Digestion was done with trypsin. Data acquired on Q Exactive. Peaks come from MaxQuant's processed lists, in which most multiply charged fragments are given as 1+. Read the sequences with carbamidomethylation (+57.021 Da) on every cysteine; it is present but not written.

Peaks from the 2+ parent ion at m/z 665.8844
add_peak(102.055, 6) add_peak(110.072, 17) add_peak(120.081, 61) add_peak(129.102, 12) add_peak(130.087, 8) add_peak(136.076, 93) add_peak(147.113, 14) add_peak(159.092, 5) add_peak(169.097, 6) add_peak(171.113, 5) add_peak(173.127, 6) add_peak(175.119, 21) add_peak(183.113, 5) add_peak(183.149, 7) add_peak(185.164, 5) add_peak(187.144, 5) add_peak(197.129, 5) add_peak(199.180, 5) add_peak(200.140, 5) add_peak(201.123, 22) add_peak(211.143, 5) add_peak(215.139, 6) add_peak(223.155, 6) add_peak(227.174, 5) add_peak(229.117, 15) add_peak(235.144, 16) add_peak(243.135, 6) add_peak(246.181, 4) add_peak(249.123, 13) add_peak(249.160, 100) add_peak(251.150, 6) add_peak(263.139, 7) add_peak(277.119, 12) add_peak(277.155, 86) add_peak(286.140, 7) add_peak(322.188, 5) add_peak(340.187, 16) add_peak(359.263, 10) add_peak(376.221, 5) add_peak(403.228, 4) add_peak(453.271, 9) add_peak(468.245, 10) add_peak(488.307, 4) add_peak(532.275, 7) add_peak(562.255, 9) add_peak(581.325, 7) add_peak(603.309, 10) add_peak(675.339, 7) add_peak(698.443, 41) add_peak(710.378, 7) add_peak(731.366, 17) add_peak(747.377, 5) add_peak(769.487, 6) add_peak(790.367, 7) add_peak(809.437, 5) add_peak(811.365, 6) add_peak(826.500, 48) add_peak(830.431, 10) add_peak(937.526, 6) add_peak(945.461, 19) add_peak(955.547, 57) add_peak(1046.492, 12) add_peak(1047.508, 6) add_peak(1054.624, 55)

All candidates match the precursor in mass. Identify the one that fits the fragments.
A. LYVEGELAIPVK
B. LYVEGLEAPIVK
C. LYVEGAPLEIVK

The answer is C. Matching b and y ions: 8 for A, 9 for B and 11 for C.

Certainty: 99%
What each peak is: 147.113 (y1), 246.181 (y2), 359.263 (y3), 488.307 (y4), 698.443 (y6), 769.487 (y7), 826.500 (y8), 955.547 (y9), 1054.624 (y10), 277.155 (b2), 376.221 (b3), 129.102 (y1-H2O), 130.087 (y1-NH3), 937.526 (y9-H2O), 249.160 (a2), 169.097 (AP internal), 183.149 (PL-CO internal), 201.123 (VE-CO internal), 211.143 (PL internal), 215.139 (LE-CO internal), 229.117 (VE internal), 235.144 (YV-CO internal), 243.135 (LE internal), 263.139 (YV internal), 286.140 (VEG internal), 340.187 (PLE internal), 453.271 (PLEI internal), 102.055 (imm. E), 136.076 (imm. Y)